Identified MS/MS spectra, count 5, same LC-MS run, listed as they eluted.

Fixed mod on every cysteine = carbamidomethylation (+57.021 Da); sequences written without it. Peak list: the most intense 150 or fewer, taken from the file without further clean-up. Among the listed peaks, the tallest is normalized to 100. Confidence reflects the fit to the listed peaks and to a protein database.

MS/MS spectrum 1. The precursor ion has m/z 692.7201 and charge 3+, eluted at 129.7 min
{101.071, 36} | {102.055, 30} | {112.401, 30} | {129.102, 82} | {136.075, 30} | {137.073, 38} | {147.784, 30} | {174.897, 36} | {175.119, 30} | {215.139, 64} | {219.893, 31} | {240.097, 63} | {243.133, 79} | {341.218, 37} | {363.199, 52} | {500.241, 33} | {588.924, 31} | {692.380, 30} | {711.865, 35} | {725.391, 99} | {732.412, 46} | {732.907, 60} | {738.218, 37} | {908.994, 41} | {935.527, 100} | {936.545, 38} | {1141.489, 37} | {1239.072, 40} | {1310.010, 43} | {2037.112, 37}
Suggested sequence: IEQELGTEIKPIPPQIDR
Conf.: highly likely
Modifications: none | Chemical formula: C92H154N24O30 | Explained intensity: 46% | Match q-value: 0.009
Assignments:
  101.071 imm. Q
  102.055 imm. E
  175.119 y1
  215.139 a2
  243.133 b2
  363.199 y6++
  725.391 y6
  732.412 y13++
  732.907 y13++ 13C
  908.994 y16-NH3++
  935.527 y8

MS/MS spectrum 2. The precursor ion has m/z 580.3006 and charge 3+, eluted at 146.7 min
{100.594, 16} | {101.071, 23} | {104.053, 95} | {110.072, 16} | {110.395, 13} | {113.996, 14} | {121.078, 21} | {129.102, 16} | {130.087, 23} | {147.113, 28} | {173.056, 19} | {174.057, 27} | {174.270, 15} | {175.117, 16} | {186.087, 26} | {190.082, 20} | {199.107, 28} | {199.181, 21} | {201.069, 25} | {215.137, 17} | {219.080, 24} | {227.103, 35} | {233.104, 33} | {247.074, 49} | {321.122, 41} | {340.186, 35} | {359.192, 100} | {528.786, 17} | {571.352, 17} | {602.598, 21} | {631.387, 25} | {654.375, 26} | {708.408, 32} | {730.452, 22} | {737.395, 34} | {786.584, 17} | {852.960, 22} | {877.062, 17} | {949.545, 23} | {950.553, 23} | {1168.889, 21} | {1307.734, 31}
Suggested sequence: MDGQPELFIHIVPDK
Conf.: highly likely
Modifications: none | Chemical formula: C79H123N19O23S | Explained intensity: 59% | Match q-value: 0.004
Assignments:
  101.071 imm. Q
  104.053 imm. M
  110.072 imm. H
  129.102 y1-H2O
  130.087 y1-NH3
  147.113 y1
  173.056 int DG
  186.087 int GQ
  199.107 int PE-CO
  219.080 a2
  227.103 int PE
  247.074 b2
  340.186 int PEL
  359.192 y3
  571.352 y5
  654.375 y11++
  708.408 y6
  737.395 int PELFIH
  950.553 y8-H2O
  1307.734 y11

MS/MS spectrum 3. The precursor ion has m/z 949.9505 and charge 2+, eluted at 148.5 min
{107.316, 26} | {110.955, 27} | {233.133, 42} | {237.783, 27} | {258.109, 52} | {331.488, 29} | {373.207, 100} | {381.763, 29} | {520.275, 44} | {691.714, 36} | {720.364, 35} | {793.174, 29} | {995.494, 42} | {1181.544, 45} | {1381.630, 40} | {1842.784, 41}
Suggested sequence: ADALM(+15.99)LSGESAM(+15.99)GLFPEK
Conf.: highly likely
Modifications: oxidation on M5 and oxidation on M12 | Chemical formula: C81H131N19O29S2 | Explained intensity: 44% | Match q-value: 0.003
Assignments:
  258.109 b3
  373.207 y3
  520.275 y4
  995.494 y9
  1181.544 y11

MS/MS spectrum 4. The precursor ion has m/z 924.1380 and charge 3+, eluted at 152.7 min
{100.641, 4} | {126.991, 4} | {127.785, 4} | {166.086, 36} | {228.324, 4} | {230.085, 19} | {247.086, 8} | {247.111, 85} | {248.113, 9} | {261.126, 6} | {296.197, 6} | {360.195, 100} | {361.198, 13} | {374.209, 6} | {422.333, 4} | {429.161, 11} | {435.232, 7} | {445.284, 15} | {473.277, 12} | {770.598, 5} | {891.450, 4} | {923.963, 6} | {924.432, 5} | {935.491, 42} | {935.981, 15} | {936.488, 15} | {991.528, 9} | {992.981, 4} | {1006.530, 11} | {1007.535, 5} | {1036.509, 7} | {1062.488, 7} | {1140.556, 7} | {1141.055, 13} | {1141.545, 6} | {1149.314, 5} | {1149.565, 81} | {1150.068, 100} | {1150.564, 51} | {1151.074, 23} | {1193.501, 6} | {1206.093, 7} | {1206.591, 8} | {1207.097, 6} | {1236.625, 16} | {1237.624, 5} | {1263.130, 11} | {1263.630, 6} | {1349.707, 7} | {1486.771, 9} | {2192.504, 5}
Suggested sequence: VM(+15.99)LLPESDPNATHIMVATGTGIAPYR
Conf.: highly likely
Modifications: oxidation on M2 | Chemical formula: C121H196N32O38S2 | Explained intensity: 80% | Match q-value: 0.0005
Assignments:
  247.111 b2
  248.113 b2 13C
  261.126 int M(+15.99)L
  296.197 b3-CH4SO
  360.195 b3
  361.198 b3 13C
  374.209 int M(+15.99)LL
  429.161 int PESD
  435.232 y3
  445.284 a4
  473.277 b4
  935.491 y9
  936.488 y9 13C
  992.981 y19++
  1006.530 y10
  1007.535 y10 13C
  1036.509 y20++
  1140.556 y22-H2O++
  1141.055 y22-NH3++
  1149.565 y22++
  1150.068 y22++ 13C
  1150.564 y22++ 13C2
  1151.074 y22++ 13C3
  1206.093 y23++
  1206.591 y23++ 13C
  1207.097 y23++ 13C2
  1236.625 y12
  1237.624 y12 13C
  1349.707 y13
  1486.771 y14

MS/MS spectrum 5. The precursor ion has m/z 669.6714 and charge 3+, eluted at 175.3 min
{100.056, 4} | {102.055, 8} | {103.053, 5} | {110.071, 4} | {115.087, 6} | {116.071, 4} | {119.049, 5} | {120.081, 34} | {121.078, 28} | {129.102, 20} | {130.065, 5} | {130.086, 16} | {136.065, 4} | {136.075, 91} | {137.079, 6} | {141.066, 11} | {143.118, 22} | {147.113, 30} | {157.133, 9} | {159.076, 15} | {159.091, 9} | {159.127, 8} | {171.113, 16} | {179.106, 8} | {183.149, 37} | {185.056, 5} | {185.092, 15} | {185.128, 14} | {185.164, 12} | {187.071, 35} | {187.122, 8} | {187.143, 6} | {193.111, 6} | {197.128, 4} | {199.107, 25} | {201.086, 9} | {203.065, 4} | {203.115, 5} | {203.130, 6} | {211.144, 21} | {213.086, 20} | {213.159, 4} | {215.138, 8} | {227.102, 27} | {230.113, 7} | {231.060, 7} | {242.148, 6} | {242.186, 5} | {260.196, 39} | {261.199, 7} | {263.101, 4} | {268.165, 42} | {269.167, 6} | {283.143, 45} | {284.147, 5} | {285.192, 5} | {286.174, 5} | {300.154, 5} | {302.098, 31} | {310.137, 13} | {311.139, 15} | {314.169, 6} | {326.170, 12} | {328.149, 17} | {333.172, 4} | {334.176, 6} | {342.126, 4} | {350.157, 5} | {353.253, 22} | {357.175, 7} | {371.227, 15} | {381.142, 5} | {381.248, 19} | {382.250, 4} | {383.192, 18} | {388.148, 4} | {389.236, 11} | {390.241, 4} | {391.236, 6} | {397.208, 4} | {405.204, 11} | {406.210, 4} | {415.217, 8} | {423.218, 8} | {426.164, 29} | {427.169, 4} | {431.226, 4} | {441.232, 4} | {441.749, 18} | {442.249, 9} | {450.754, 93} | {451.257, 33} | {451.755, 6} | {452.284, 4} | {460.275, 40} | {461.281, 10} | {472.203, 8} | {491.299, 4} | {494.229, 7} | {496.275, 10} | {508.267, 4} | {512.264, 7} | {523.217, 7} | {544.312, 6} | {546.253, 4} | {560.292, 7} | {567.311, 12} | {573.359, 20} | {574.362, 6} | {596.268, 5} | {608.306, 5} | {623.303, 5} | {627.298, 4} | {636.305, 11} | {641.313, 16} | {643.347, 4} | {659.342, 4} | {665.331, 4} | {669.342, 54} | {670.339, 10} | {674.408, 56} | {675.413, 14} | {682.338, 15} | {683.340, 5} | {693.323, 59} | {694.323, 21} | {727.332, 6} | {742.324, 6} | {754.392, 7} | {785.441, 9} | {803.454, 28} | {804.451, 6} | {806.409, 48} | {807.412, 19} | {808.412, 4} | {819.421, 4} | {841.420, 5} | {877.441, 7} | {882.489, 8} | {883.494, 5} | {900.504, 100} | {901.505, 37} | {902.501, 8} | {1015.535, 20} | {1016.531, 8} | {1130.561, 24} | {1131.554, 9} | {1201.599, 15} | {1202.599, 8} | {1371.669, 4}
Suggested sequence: YFDPLGLADDPETLAELK
Conf.: almost certain
Modifications: none | Chemical formula: C92H139N19O31 | Explained intensity: 79% | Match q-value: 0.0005
Assignments:
  102.055 imm. E
  120.081 imm. F
  129.102 y1-H2O
  130.086 y1-NH3
  136.075 imm. Y
  137.079 imm. Y 13C
  143.118 int LG-CO
  147.113 y1
  157.133 int LA-CO
  159.076 int AD-CO
  171.113 int LG
  183.149 int PL-CO
  185.092 int DP-CO
  185.128 int LA
  187.071 int AD
  187.143 int TL-CO
  197.128 int TL-H2O
  199.107 int PE-CO
  201.086 int AE
  203.065 int DD-CO
  211.144 int PL
  213.086 int DP
  215.138 int TL
  227.102 int PE
  231.060 int DD
  242.148 int GLA
  242.186 y2-H2O
  260.196 y2
  261.199 y2 13C
  263.101 int FD
  268.165 int PLG
  269.167 int PLG 13C
  283.143 a2
  284.147 a2 13C
  286.174 int TLA
  300.154 int LAD
  302.098 int ADD
  310.137 int PET-H2O
  311.139 b2
  314.169 int LAE
  326.170 int DPL
  328.149 int PET
  342.126 int DPE
  357.175 int GLAD
  371.227 y3-H2O
  381.248 int PLGL
  382.250 int PLGL 13C
  383.192 int DPLG
  389.236 y3
  390.241 y3 13C
  415.217 int ETLA
  426.164 b3
  427.169 b3 13C
  441.232 int PETL
  441.749 y8-H2O++
  442.249 y8-H2O++ 13C
  450.754 y8++
  451.257 y8++ 13C
  451.755 y8++ 13C2
  452.284 int PLGLA
  460.275 y4
  461.281 y4 13C
  508.267 y9++
  523.217 b4
  567.311 int PLGLAD
  573.359 y5
  574.362 y5 13C
  608.306 a5
  636.305 b5
  641.313 int PETLAE
  665.331 a6
  674.408 y6
  675.413 y6 13C
  693.323 b6
  694.323 b6 13C
  785.441 y7-H2O
  803.454 y7
  804.451 y7 13C
  806.409 b7
  807.412 b7 13C
  808.412 b7 13C2
  877.441 b8
  882.489 y8-H2O
  883.494 y8-H2O 13C
  900.504 y8
  901.505 y8 13C
  902.501 y8 13C2
  1015.535 y9
  1016.531 y9 13C
  1130.561 y10
  1201.599 y11
  1202.599 y11 13C

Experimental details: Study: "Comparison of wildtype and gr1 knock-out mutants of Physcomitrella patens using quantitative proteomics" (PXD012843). The sample analysed here came from Physcomitrium patens. Protein cleavage by trypsin. Data were collected with HCD fragmentation on Q Exactive.